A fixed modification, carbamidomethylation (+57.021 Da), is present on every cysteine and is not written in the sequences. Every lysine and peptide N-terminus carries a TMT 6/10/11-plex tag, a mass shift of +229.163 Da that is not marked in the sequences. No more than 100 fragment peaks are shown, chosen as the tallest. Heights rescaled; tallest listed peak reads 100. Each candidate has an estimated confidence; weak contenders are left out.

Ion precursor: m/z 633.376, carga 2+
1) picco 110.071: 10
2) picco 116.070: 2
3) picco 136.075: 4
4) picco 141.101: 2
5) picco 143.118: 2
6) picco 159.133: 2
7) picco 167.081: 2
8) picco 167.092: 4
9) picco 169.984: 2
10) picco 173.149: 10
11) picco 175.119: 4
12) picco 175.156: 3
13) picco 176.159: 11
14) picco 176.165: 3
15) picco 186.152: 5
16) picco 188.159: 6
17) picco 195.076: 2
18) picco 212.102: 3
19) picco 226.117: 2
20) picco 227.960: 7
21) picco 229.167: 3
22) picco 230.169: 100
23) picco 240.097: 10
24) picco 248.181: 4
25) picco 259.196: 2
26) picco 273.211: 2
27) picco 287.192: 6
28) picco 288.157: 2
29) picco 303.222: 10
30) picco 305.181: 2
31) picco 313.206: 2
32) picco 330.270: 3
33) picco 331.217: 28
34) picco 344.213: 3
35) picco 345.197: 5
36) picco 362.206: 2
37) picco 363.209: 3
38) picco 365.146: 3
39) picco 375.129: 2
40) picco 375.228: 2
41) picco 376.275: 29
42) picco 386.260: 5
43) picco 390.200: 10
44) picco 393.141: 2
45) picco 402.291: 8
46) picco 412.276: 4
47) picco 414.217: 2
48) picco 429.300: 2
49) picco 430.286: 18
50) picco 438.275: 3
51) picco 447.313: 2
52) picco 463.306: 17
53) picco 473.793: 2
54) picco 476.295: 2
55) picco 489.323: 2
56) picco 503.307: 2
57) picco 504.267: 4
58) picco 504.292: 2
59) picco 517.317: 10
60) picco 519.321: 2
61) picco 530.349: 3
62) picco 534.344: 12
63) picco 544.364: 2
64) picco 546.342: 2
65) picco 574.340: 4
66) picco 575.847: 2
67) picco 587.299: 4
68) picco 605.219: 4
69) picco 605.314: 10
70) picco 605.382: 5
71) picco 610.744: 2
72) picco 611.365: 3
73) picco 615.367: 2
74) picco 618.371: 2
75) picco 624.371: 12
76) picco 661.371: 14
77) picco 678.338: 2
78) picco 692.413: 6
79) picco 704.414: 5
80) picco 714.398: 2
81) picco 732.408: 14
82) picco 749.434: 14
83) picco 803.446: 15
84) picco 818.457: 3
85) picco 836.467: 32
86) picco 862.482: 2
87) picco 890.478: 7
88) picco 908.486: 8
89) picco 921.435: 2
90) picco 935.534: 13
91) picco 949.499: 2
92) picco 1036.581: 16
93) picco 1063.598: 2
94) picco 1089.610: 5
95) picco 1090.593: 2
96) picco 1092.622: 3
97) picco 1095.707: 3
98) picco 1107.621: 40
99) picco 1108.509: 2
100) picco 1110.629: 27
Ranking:
1) TVSGSAASK (prob. 99%)
Chemical formula: C48[13C]8H98N12[15N]2O18 | Calculated mass: 1264.7393 Da | Matched intensity: 54% | Bond coverage: 8 of 8 | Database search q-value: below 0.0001 | Neutral mass: 1264.737 Da
Fragment annotation: whole tag 230.169 | a1 303.222 | b1 331.217 | y1 376.275 | a2 402.291 | b2-H2O 412.276 | b2 430.286 | y2 463.306 | a3 489.323 | b3 517.317 | y3 534.344 | a4 546.342 | b4 574.340 | y4 605.382 | p-H2O²⁺ 624.371 | b5 661.371 | y5 692.413 | a6 704.414 | b6-H2O 714.398 | b6 732.408 | y6 749.434 | b7 803.446 | y7-H2O 818.457 | y7 836.467 | a8 862.482 | b8 890.478 | y8 935.534

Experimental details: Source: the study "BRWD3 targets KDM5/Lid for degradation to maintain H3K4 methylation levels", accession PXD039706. Sample: Drosophila melanogaster. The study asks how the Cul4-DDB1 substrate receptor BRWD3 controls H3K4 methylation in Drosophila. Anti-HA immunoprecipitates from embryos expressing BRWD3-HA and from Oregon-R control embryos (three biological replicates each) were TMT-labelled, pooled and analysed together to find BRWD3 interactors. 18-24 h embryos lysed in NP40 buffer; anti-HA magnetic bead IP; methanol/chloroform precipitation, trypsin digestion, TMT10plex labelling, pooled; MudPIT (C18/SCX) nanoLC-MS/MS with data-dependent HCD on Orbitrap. Proteins were cut into peptides with trypsin. Instrument: Orbitrap Fusion, HCD.